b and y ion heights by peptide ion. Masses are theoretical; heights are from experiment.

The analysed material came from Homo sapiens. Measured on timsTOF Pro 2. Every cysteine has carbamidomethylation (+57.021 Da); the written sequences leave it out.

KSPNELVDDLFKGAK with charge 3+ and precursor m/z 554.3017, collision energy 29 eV
275.171 | 57 (y3)
389.727 | 999 (y7++)
403.266 | 841 (y4)
427.230 | 311 (b4)
447.240 | 760 (y8++)
496.774 | 564 (y9++)
550.335 | 822 (y5)
553.316 | 679 (y10++)
556.273 | 253 (b5)
556.285 | 550 (b10++)
617.838 | 607 (y11++)
663.419 | 818 (y6)
669.357 | 344 (b6)
674.859 | 507 (y12++)
723.385 | 516 (y13++)
757.896 | 511 (b14++)
766.901 | 473 (y14++)
768.425 | 81 (b7)
778.446 | 650 (y7)
883.452 | 387 (b8)
893.473 | 789 (y8)
992.541 | 215 (y9)
998.479 | 311 (b9)
1258.631 | 445 (b11)
1445.763 | 325 (y13)

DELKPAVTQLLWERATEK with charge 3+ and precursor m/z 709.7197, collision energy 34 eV
245.077 | 492 (b2)
358.161 | 473 (b3)
486.256 | 312 (b4)
548.306 | 455 (b10++)
604.341 | 208 (y5)
637.349 | 511 (y10++)
654.346 | 256 (b6)
733.384 | 298 (y6)
753.414 | 308 (b7)
762.409 | 275 (b13++)
772.925 | 407 (y13++)
821.452 | 999 (y14++)
854.462 | 180 (b8)
875.978 | 369 (b15++)
885.499 | 241 (y15++)
919.463 | 284 (y7)
926.502 | 483 (b16++)
942.041 | 653 (y16++)
982.520 | 180 (b9)
1032.547 | 118 (y8)
1095.604 | 142 (b10)
1208.688 | 270 (b11)
1273.690 | 161 (y10)
1394.768 | 161 (b12)

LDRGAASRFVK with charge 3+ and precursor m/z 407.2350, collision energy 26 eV
197.128 | 331 (y3++)
354.214 | 314 (y6++)
393.250 | 287 (y3)
414.228 | 999 (b8++)
442.241 | 402 (b4)
487.762 | 212 (b9++)
496.293 | 241 (y9++)
513.278 | 181 (b5)
537.296 | 305 (b10++)
553.807 | 444 (y10++)
636.383 | 157 (y5)
671.347 | 228 (b7)
707.420 | 108 (y6)
778.457 | 117 (y7)
835.478 | 217 (y8)
974.517 | 69 (b9)

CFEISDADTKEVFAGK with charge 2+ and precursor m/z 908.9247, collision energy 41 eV
437.149 | 999 (b3)
938.356 | 279 (b8)
994.520 | 558 (y9)
1180.584 | 666 (y11)
1267.616 | 619 (y12)
1395.610 | 155 (b12)

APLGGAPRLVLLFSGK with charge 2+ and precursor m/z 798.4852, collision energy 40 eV
282.181 | 434 (b3)
291.166 | 999 (y3)
339.203 | 662 (b4)
438.235 | 299 (y4)
467.261 | 451 (b6)
551.319 | 402 (y5)
564.314 | 239 (b7)
664.403 | 765 (y6)
763.471 | 288 (y7)
932.568 | 635 (b10)
1045.652 | 206 (b11)
1129.709 | 597 (y10)
1158.736 | 310 (b12)
1200.746 | 228 (y11)
1305.804 | 690 (b13)
1314.789 | 299 (y13)
1392.836 | 418 (b14)

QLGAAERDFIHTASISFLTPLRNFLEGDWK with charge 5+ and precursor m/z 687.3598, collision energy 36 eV
505.241 | 549 (y4)
687.862 | 426 (y11++)
738.386 | 783 (y12++)
749.376 | 407 (b14++)
841.416 | 999 (b8)
868.462 | 530 (y14++)
1012.036 | 574 (y17++)
1101.569 | 697 (b10)

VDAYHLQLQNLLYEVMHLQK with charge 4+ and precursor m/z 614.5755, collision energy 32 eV
378.215 | 320 (y6++)
414.206 | 525 (b7++)
442.737 | 651 (y7++)
524.268 | 828 (y8++)
525.314 | 428 (y4)
591.799 | 999 (b10++)
656.355 | 422 (y5)
827.405 | 377 (b7)
884.466 | 537 (y7)
940.489 | 342 (b8)
1047.529 | 514 (y8)
1160.613 | 388 (y9)

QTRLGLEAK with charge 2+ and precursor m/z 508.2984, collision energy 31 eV
386.215 | 592 (b3)
499.299 | 363 (b4)
517.298 | 999 (y5)
556.320 | 441 (b5)
630.382 | 162 (y6)
669.404 | 491 (b6)
786.483 | 430 (y7)
798.447 | 815 (b7)
869.484 | 452 (b8)
887.531 | 290 (y8)

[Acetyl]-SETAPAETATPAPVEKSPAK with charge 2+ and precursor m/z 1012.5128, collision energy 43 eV
259.092 | 403 (b2)
315.203 | 342 (y3)
360.140 | 205 (b3)
402.235 | 463 (y4)
431.177 | 779 (b4)
528.230 | 391 (b5)
530.330 | 475 (y5)
599.267 | 536 (b6)
659.372 | 323 (y6)
728.310 | 414 (b7)
758.441 | 235 (y7)
829.357 | 729 (b8)
855.493 | 657 (y8)
900.395 | 338 (b9)
926.531 | 103 (y9)
1001.442 | 505 (b10)
1023.583 | 999 (y10)
1124.631 | 650 (y11)
1169.532 | 95 (b12)
1195.668 | 311 (y12)
1296.716 | 323 (y13)
1425.758 | 342 (y14)
1496.796 | 129 (y15)
1593.848 | 357 (y16)
1664.885 | 228 (y17)